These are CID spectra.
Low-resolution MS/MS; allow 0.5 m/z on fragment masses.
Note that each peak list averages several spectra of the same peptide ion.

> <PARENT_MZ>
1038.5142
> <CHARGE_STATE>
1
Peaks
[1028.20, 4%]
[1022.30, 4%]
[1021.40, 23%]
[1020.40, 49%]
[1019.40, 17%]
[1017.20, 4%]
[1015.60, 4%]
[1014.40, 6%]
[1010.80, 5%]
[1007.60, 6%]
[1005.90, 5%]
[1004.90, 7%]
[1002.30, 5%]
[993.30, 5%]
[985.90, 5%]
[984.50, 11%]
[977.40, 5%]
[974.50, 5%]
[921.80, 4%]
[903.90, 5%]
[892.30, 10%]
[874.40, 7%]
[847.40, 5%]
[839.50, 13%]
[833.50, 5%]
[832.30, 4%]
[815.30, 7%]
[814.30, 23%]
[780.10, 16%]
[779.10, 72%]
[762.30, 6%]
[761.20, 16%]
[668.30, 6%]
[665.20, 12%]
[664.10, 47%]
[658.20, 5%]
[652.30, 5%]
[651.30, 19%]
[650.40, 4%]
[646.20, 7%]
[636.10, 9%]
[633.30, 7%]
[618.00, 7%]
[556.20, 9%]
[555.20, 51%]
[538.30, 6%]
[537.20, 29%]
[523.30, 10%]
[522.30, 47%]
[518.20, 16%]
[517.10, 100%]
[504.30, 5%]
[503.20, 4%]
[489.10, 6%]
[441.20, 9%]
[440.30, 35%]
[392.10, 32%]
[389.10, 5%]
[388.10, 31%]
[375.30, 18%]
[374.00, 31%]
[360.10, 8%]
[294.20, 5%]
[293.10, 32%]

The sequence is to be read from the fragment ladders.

A precursor at m/z 1038.5142 with charge 1+ means a neutral mass of 1037.507 Da.

y ladder, read from the C-terminal end, beginning with water plus a proton (19.018):
y? 375.30: +356.28 = a gap, not read here
y? 522.30: +147.00 = F
y? 651.30: +129.00 = E
y? 814.30: +163.00 = Y
How far from the last y ion to MH+? 224.21 = a gap, perhaps H + S

b series, N-terminal residue first, counted from a proton (1.007):
b? 388.10: +387.09 = a gap, not read here
b? 517.10: +129.00 = E
b? 664.10: +147.00 = F
b? 779.10: +115.00 = D
b? 892.30: +113.20 = L/I
Between the last b ion and the whole peptide (MH+ - H2O): 128.20 = K/Q

Partial sequence: {224.21}YEFDL(K/Q). L = Leu or Ile.

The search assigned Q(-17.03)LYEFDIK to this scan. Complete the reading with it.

The gap of 224.21 is Q(-17.03)L, calculated 224.116.
The whole peptide comes to 1037.507 Da, against 1037.507 measured.

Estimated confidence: almost certain, 99%
Matched peaks: 360.10 a3; 375.30 y3; 388.10 b3; 389.10 b3 M+1; 517.10 b4; 518.20 b4 M+1; 522.30 y4; 523.30 y4 M+1; 636.10 a5; 651.30 y5; 652.30 y5 M+1; 664.10 b5; 665.20 b5 M+1; 761.20 b6-H2O; 762.30 b6-H2O M+1; 779.10 b6; 780.10 b6 M+1; 814.30 y6; 815.30 y6 M+1; 892.30 b7; 1020.40 precursor-H2O